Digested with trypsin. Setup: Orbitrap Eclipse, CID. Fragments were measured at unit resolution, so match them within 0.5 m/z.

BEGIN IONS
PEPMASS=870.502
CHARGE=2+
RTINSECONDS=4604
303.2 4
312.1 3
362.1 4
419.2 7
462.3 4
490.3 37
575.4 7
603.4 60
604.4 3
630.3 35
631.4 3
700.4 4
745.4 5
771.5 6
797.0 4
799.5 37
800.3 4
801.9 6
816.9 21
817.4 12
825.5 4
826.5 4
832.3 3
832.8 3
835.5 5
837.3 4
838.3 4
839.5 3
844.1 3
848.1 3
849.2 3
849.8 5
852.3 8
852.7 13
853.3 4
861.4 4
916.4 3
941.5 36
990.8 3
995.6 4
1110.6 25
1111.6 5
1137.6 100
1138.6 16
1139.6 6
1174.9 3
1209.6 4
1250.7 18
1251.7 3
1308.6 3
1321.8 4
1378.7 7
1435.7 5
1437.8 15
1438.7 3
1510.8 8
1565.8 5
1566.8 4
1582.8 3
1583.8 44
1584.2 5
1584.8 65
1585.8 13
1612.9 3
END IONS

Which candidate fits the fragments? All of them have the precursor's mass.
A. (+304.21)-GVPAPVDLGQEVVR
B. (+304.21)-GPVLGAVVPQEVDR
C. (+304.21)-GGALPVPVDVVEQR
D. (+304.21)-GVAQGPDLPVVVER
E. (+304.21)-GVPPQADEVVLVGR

(+304.21)-GGALPVPVDVVEQR, listed as C. Matched b and y ions stand at 8 for A, 5 for B, 21 for C, 5 for D and 4 for E.

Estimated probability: 0.99
Peak labels: 303.2 (y2); 362.1 (b1); 419.2 (b2); 462.3 (a3); 490.3 (b3); 575.4 (a4); 603.4 (b4); 604.4 (b4 isotope); 630.3 (y5); 631.4 (y5 isotope); 700.4 (b5); 745.4 (y6); 771.5 (a6); 799.5 (b6); 800.3 (b6 isotope); 826.5 (y7-H2O); 941.5 (y8); 995.6 (b8); 1110.6 (b9); 1111.6 (b9 isotope); 1137.6 (y10); 1138.6 (y10 isotope); 1209.6 (b10); 1250.7 (y11); 1251.7 (y11 isotope); 1308.6 (b11); 1321.8 (y12); 1378.7 (y13); 1437.8 (b12); 1438.7 (b12 isotope); 1565.8 (b13); 1566.8 (b13 isotope)